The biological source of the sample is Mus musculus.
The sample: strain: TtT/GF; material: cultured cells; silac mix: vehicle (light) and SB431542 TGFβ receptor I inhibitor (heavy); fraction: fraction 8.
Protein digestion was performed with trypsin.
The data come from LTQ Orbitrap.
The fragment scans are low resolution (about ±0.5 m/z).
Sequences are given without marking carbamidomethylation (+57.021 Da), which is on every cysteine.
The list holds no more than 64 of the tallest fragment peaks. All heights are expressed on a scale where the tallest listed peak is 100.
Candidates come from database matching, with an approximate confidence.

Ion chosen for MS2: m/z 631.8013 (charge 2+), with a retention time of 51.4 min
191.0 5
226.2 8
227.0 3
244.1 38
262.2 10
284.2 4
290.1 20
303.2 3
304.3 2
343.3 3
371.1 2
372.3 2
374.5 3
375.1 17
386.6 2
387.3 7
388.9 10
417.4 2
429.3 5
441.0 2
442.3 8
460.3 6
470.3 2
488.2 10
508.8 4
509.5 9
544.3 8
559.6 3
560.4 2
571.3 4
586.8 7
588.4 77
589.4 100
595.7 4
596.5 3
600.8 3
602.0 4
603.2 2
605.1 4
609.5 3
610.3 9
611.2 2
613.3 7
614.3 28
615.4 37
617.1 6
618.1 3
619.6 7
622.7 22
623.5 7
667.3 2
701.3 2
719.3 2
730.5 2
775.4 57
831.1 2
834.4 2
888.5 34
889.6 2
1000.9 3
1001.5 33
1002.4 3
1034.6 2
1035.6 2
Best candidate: TCLICADTFR[+6.0201] 99%
Chemical formula: C46[13C]6H85N15O17S2 | Theoretical neutral mass: 1261.5891 Da | Precursor mass error: -0.8 ppm | Explained intensity: 42% | Bonds covered: 6 of 9 | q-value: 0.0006 | Measured neutral mass: 1261.588 Da
Assignments: y3 at 429.3, y4 at 544.3, y5 at 615.4, y6 at 775.4, y7 at 888.5, y8 at 1001.5, b2 at 262.2, b3 at 375.1, b4 at 488.2, b6 at 719.3, b7 at 834.4, b2-H2O at 244.1, b4-H2O at 470.3, b6-H2O at 701.3, a4 at 460.3, p-H2O++ at 622.7, y7 iso1 at 889.6, y8 iso1 at 1002.4